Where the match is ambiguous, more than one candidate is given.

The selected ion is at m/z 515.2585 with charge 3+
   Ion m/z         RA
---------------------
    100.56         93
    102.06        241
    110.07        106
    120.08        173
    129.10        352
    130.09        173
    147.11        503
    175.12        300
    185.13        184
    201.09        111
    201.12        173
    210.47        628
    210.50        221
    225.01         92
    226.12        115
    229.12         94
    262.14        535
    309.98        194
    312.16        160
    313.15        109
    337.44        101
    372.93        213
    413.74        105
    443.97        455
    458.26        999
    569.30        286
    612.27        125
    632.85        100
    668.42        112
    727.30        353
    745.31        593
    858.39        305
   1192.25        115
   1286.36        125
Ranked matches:
1. ENRTEDIVEPVDK [0.90]
Modifications: none | Formula: C64H106N18O26 | Calculated mass: 1542.7526 Da | Matched intensity: 57% | Bonds covered: 5 of 12 | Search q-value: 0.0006 | Organism: Bacillus subtilis | Order not fixed by the main ion series: E1-D6, V8-E9, P10-V11
Assignments: a1 at 102.06; y1-H2O at 129.10; y1-NH3 at 130.09; y1 at 147.11; int(DI-CO) at 201.12; int(DI) at 229.12; y2 at 262.14; int(PVD) at 312.16; y4 at 458.26; y5-H2O at 569.30; b5-H2O at 612.27; b6-H2O at 727.30; b6 at 745.31; b7 at 858.39

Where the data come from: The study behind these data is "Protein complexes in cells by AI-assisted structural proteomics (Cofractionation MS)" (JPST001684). Source organism: Bacillus subtilis subsp. subtilis str. 168. Conditions of this sample: strain: 168. The digest was prepared with trypsin. Acquisition instrument: Q Exactive.